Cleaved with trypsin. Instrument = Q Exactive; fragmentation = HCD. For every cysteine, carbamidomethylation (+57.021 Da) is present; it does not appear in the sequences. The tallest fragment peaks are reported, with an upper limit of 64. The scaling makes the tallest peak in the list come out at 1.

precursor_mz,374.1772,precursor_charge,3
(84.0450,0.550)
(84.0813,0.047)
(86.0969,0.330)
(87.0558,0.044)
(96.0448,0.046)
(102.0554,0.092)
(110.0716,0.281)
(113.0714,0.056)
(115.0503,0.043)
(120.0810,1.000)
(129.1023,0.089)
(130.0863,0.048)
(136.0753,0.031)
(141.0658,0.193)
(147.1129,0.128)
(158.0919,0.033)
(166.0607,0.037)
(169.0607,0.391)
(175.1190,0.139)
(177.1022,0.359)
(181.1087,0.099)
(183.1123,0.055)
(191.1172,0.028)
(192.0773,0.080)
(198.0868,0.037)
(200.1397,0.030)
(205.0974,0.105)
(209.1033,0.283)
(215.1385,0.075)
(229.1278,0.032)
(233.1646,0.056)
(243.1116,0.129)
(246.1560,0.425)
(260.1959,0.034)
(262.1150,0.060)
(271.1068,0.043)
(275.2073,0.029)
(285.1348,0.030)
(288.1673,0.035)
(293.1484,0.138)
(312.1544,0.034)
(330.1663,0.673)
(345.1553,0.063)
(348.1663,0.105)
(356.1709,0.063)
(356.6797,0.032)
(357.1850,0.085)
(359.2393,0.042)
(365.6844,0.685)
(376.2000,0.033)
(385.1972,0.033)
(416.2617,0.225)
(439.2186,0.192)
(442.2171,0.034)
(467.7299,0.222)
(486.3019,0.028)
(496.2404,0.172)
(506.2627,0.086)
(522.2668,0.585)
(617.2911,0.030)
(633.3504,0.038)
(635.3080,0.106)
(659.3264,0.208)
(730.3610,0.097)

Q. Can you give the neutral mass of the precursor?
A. 1119.510 Da, obtained as 3 × (m/z − 1.00728).

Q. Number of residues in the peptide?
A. It contains 10 residues.

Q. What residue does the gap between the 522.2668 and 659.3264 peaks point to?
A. The separation is 137.0596, consistent with histidine (H) at residue mass 137.0589.

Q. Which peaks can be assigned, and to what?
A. 84.0450: immonium E-H2O, 87.0558: int GG-CO, 102.0554: a1, 110.0716: immonium H, 115.0503: int GG, 120.0810: immonium F, 158.0919: y1-NH3, 169.0607: b2-H2O, 175.1190: y1, 177.1022: int GF-CO, 181.1087: int AH-CO, 205.0974: int GF, 209.1033: int AH, 229.1278: y2-NH3, 246.1560: y2, 285.1348: int HF, 293.1484: y7³⁺, 312.1544: y8³⁺, 330.1663: y5²⁺, 356.1709: int FAH, 356.6797: y6-H2O²⁺, 357.1850: y3-H2O, 365.6844: y6²⁺, 439.2186: y7²⁺, 467.7299: y8²⁺, 496.2404: y9²⁺, 522.2668: y4, 659.3264: y5, 730.3610: y6

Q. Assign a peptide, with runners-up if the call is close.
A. EGGFAHFEAR (99%)